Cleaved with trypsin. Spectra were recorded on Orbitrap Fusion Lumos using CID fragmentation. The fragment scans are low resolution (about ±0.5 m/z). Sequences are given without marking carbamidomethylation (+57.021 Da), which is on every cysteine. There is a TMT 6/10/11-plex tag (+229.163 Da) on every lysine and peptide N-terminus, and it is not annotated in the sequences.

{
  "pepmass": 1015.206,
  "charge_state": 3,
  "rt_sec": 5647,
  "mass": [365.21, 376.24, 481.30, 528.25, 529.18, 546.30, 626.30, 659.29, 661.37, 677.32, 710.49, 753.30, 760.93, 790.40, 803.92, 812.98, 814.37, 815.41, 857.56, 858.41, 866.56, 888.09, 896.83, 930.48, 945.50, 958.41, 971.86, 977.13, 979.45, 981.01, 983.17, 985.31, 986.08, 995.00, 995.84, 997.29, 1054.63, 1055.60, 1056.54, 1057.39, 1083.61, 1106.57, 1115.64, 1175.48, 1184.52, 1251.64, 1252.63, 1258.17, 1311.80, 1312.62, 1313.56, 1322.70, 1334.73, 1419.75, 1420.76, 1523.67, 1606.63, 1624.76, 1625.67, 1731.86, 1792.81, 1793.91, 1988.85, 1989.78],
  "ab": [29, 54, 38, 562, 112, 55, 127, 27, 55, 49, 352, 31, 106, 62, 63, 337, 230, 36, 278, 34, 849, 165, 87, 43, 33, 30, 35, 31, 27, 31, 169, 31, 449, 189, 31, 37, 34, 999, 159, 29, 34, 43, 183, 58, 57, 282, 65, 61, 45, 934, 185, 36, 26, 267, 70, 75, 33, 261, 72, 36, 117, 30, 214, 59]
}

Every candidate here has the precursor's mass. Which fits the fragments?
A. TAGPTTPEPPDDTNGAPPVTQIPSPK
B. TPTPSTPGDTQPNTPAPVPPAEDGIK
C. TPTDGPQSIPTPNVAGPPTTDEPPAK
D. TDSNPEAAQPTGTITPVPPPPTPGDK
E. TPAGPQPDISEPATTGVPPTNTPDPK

Answer: B

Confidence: confident
Annotated peaks: y1 at 376.24; y3 at 546.30; y4 at 661.37; y5 at 790.40; y7 at 958.41; y8 at 1055.60; y10 at 1251.64; y11 at 1322.70; y12 at 1419.75; y12++ at 710.49; y13++ at 760.93; y15 at 1731.86; y15++ at 866.56; y16++ at 930.48; y17++ at 981.01; y20++ at 1115.64; y23++ at 1258.17; b4 at 626.30; b6 at 814.37; b10 at 1184.52; b11 at 1312.62; b13 at 1523.67; b14 at 1624.76; b14++ at 812.98; b16 at 1792.81; b16++ at 896.83; b17++ at 945.50; b18 at 1988.85; b18++ at 995.00; b25++ at 1334.73; y15-H2O++ at 857.56; y20-H2O++ at 1106.57; b13-H2O++ at 753.30; b14-H2O at 1606.63; b14-H2O++ at 803.92; b16-H2O++ at 888.09; b18-H2O++ at 986.08; y8++ or y3-H2O at 528.25; b6 isotope at 815.41; y8 isotope at 1056.54; y10 isotope at 1252.63; b11 isotope at 1313.56; y12 isotope at 1420.76; b14 isotope at 1625.67; b16 isotope at 1793.91; b18 isotope at 1989.78